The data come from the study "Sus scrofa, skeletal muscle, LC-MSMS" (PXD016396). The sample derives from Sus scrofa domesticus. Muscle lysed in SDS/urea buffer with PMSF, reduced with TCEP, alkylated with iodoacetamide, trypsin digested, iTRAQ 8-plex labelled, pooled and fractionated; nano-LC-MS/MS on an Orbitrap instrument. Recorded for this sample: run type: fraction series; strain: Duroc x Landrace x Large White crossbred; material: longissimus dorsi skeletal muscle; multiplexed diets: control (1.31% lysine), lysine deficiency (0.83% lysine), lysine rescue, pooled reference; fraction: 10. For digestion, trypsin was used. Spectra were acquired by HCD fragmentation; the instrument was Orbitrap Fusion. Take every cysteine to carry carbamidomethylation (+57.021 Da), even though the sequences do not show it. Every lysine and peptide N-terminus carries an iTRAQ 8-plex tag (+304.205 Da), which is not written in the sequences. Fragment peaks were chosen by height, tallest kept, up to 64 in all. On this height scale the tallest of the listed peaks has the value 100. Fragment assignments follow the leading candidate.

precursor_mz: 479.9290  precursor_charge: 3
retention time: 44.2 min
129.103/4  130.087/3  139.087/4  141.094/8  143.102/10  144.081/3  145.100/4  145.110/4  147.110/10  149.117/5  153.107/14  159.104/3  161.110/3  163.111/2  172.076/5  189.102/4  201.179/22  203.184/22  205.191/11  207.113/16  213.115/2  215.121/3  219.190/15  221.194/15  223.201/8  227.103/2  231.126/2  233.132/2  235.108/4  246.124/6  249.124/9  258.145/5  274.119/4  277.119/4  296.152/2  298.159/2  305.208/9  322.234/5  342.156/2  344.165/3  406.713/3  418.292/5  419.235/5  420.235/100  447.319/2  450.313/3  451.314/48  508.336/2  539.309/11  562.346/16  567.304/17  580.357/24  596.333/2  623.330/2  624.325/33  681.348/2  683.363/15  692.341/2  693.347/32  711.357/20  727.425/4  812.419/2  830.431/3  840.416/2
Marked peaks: 420.24 [b1], 451.31 [y1], 624.33 [b3], 693.35 [b4-H2O], 580.36 [y2], 711.36 [b4], 567.30 [b2], 207.11 [int. SF-CO], 562.35 [y2-H2O], 683.36 [a4], 539.31 [a2], 249.12 [int. FE-CO], 235.11 [int. SF], 277.12 [int. FE], 727.43 [y3], 596.33 [a3], 840.42 [b5-H2O]
Shortlist:
#1 DFGSFEK, firm, 99%
Molecular formula: C52[13C]14H100N14[15N]2O19; Calculated mass: 1436.7761 Da; Bonds covered: 6 of 6; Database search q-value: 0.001